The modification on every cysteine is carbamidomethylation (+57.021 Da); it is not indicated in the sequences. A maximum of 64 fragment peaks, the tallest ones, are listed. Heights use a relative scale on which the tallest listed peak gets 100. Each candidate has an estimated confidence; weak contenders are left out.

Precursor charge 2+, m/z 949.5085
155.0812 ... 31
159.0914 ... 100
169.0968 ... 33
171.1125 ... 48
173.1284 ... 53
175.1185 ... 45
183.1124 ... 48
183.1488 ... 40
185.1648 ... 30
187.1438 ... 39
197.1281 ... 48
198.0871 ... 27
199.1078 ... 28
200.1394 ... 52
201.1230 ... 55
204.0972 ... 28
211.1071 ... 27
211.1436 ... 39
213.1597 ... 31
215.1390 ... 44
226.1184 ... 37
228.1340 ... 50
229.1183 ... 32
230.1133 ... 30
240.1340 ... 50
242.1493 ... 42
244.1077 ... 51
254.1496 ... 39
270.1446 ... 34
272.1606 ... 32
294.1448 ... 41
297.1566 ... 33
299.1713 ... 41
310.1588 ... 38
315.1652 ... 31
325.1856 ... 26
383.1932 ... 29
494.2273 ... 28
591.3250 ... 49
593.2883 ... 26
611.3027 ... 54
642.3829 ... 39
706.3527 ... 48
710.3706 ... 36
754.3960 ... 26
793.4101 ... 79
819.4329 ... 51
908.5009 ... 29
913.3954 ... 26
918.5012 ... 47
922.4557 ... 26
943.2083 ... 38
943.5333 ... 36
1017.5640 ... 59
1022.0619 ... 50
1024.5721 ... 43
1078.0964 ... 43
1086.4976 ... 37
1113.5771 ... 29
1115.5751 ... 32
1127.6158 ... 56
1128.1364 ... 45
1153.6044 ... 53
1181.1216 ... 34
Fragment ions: y2 +AN 204.0972, y11 1127.6158, b2 +IT 215.1390, b6 642.3829, b10 1024.5721, b11 +E 1153.6044, y3-H2O 299.1713, b2-H2O 197.1281, b7-NH3 754.3960, a2 187.1438
Candidates, best first:
  ITSINIEPGVEVEVTIAN [90%]
Molecular formula: C83H140N20O30
Precursor mass error: -1.0 ppm
Share of listed intensity explained: 16%
Bonds covered: 6 of 17
Organism: Drosophila melanogaster
Measured neutral mass: 1897.002 Da

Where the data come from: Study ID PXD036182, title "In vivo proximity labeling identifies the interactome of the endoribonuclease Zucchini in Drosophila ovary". This one is from Drosophila melanogaster. Sample details: material: ovary; genotype: transgenic Zucchini-TurboID; treatment: bait: Zucchini-TurboID; extract: streptavidin-enriched biotinylated peptides. Protease for the digest: trypsin. Spectra were acquired by HCD fragmentation; the instrument was Orbitrap Eclipse.